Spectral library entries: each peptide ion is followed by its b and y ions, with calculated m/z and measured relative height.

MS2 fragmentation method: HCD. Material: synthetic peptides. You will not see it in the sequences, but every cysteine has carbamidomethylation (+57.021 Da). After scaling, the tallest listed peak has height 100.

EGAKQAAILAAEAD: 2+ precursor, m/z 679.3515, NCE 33
1153.621(3) <b12>; 1024.579(8) <b11>; 953.541(17) <b10>; 882.504(25) <b9>; 769.420(79) <b8>; 656.336(27) <b7>; 589.283(5) <y6>; 585.299(10) <b6>
577.314(1) <b12++>; 514.262(7) <b5>; 512.793(15) <b11++>; 477.274(84) <b10++>; 476.199(5) <y5>; 441.756(100) <b9++>; 405.162(8) <y4>; 386.203(4) <b4>
385.214(49) <b8++>; 334.124(10) <y3>; 328.672(7) <b7++>; 258.108(1) <b3>; 205.082(45) <y2>; 187.071(3) <b2>; 134.045(35) <y1>

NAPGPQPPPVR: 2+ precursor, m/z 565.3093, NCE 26
944.531(9) <y9>; 847.478(3) <y8>; 790.457(3) <y7>; 565.346(12) <y5>; 508.288(4) <y10++>; 472.769(100) <y9++>; 468.293(1) <y4>; 395.732(6) <y7++>
283.140(2) <b3>; 186.087(3) <b2>

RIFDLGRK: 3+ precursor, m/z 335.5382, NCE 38
588.346(11) <y5>; 532.288(53) <b4>; 473.319(31) <y4>; 417.261(33) <b3>; 360.235(100) <y3>; 303.214(7) <y2>; 270.192(77) <b2>; 237.163(7) <y4++>
147.113(61) <y1>

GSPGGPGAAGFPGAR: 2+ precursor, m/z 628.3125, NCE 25
1014.512(3) <y12>; 957.490(2) <y11>; 900.469(7) <y10>; 856.395(1) <b11>; 803.416(1) <y9>; 746.394(2) <y8>; 675.357(7) <y7>; 652.305(1) <b9>
604.320(6) <y6>; 599.802(1) <y14++>; 581.268(2) <b8>; 556.286(100) <y13++>; 547.299(2) <y5>; 479.249(3) <y11++>; 450.738(7) <y10++>; 400.230(5) <y4>
356.156(3) <b5>

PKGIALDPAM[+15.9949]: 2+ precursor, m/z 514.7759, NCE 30
931.492(2) <y9>; 863.499(45) <b9>; 792.461(3) <b8>; 695.409(63) <b7>; 633.291(5) <y6>; 580.382(28) <b6>; 562.254(2) <y5>; 467.298(10) <b5>
449.170(28) <y4>; 432.253(4) <b9++>; 396.734(5) <b8++>; 396.261(12) <b4>; 348.208(2) <b7++>; 334.143(100) <y3>; 283.176(3) <b3>; 237.090(22) <y2>
226.155(13) <b2>; 166.053(94) <y1>

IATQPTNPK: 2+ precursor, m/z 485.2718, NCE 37
856.452(9) <y8>; 785.415(10) <y7>; 684.367(2) <y6>; 556.309(100) <y5>; 459.256(7) <y4>; 358.208(17) <y3>; 286.176(4) <b3>; 278.658(4) <y5++>
244.166(36) <y2>; 185.128(36) <b2>; 147.113(4) <y1>

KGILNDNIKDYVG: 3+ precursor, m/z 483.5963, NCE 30
1111.611(3) <b10>; 996.584(5) <b9>; 868.489(22) <b8>; 755.405(10) <b7>; 694.377(3) <y6>; 687.375(3) <b12++>; 641.362(10) <b6>; 637.841(100) <b11++>
581.293(12) <y5>; 556.309(77) <b10++>; 526.335(4) <b5>; 498.795(3) <b9++>; 412.292(13) <b4>; 299.208(11) <b3>; 186.124(2) <b2>; 175.108(8) <y2>

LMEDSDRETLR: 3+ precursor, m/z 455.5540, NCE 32
1077.452(1) <b9>; 626.285(96) <y10++>; 560.765(100) <y9++>; 518.293(4) <y4>; 496.244(22) <y8++>; 438.730(41) <y7++>; 395.214(2) <y6++>; 389.251(5) <y3>
337.701(22) <y5++>; 288.203(2) <y2>; 245.132(4) <b2>; 175.119(16) <y1>

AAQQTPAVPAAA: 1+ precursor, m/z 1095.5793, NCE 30
935.495(4) <b10>; 767.405(56) <b8>; 697.388(7) <y8>; 668.336(23) <b7>; 597.299(7) <b6>; 596.340(40) <y7>; 500.246(80) <b5>; 428.250(14) <y5>
399.199(20) <b4>; 329.182(100) <y4>; 271.140(19) <b3>; 143.081(3) <b2>